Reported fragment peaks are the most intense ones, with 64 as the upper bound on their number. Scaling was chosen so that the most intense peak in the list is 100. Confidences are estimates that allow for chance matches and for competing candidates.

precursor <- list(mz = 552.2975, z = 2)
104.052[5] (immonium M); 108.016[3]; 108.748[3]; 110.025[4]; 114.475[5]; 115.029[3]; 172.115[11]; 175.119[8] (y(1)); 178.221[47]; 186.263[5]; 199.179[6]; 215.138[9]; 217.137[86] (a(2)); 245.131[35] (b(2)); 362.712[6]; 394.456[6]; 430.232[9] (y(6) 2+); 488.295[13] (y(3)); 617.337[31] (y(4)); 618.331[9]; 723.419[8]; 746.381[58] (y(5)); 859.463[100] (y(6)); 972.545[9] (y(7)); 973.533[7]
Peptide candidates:
- MIIEEAK[GG]R (prob. 98%)
Modified residues: a diglycine remnant of ubiquitin on K7
Elemental formula: C46H82N14O15S
Calculated monoisotopic mass: 1102.5805 Da
Precursor mass error: -0.0 ppm
Share of listed intensity explained: 73%
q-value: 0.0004
Observed mass: 1102.580 Da
Order taken from the database: A6-K7

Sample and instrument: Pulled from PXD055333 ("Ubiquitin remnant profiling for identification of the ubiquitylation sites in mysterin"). Material from Homo sapiens was analysed. The sample: strain: HEK293T; material: cells; genotype: mysterin wild type overexpression; extract: K-ε-GG ubiquitin remnant peptide enrichment. Digestion: trypsin. Which instrument and fragmentation? Orbitrap Fusion Lumos and HCD.